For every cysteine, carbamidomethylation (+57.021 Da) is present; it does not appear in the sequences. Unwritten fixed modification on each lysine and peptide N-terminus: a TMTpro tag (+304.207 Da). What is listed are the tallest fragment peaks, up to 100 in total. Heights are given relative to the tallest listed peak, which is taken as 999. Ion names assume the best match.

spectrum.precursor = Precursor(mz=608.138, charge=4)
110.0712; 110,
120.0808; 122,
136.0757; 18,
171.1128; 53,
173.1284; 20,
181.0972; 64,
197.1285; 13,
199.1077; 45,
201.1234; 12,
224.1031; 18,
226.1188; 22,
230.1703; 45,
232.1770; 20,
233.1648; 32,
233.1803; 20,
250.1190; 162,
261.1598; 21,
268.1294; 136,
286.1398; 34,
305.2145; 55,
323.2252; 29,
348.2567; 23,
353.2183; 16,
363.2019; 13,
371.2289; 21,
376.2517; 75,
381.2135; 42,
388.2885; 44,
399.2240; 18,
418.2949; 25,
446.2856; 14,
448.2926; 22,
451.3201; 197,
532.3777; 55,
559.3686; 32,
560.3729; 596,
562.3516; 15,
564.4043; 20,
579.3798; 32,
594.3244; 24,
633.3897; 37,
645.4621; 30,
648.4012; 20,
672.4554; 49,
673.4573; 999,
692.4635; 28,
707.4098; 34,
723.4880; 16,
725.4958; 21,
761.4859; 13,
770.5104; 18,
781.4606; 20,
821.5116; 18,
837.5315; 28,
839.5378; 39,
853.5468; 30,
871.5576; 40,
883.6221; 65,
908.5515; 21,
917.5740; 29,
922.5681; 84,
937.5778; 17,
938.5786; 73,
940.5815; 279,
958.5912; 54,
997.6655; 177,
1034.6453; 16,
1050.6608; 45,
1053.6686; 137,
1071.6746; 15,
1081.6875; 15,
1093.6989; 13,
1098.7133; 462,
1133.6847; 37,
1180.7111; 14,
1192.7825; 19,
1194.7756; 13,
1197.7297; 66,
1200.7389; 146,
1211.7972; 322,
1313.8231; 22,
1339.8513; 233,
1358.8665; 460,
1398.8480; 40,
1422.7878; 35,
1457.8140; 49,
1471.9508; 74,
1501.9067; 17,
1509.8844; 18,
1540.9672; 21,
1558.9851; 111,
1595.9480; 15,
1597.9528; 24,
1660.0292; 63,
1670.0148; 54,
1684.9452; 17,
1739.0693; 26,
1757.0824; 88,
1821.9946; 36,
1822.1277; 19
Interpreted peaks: 451.3201 is y1; 883.6221 is y2; 997.6655 is y3; 1098.7133 is y4; 1211.7972 is y5; 1358.8665 is y6; 1471.9508 is y7; 1558.9851 is y8; 1660.0292 is y9; 1757.0824 is y10; 376.2517 is b1; 560.3729 is b3; 673.4573 is b4; 770.5104 is b5; 871.5576 is b6; 958.5912 is b7; 1071.6746 is b8; 1081.6875 is y4-NH3; 1194.7756 is y5-NH3; 1540.9672 is y8-H2O; 821.5116 is y9-H2O²⁺; 1739.0693 is y10-H2O; 853.5468 is b6-H2O; 940.5815 is b7-H2O; 1053.6686 is b8-H2O; 1200.7389 is b9-H2O; 1313.8231 is b10-H2O; 348.2567 is a1; 532.3777 is a3; 645.4621 is a4; 171.1128 is int(PT-CO); 173.1284 is int(SI-CO); 181.0972 is int(PT-H2O); 199.1077 is int(PT); 201.1234 is int(SI); 233.1648 is int(IF-CO); 261.1598 is int(IF); 268.1294 is int(PTS-H2O); 286.1398 is int(PTS); 399.2240 is int(LPTS); 648.4012 is int(TNK); 761.4859 is int(LTNK); 120.0808 is imm(F); 305.2145 is whole tag
Candidate peptides: {"AAILPTSIFLTNKK": 0.99}
Modifications: only the fixed ones
Elemental formula: C95[13C]21H196N20[15N]6O28
Calculated monoisotopic mass: 2428.5239 Da
Share of listed intensity explained: 72%
Backbone bonds with an ion: 12 of 13
Observed mass: 2428.523 Da

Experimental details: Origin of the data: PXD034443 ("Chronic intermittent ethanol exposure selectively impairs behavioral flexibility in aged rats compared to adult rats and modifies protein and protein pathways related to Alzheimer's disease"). Taxon: Rattus norvegicus. The sample: material: hippocampus; time: aged (70 weeks old at start); tmt mix: ethanol gavage and water gavage rats; fraction: 9. Cleavage enzyme: trypsin. Data acquired on Q Exactive HF.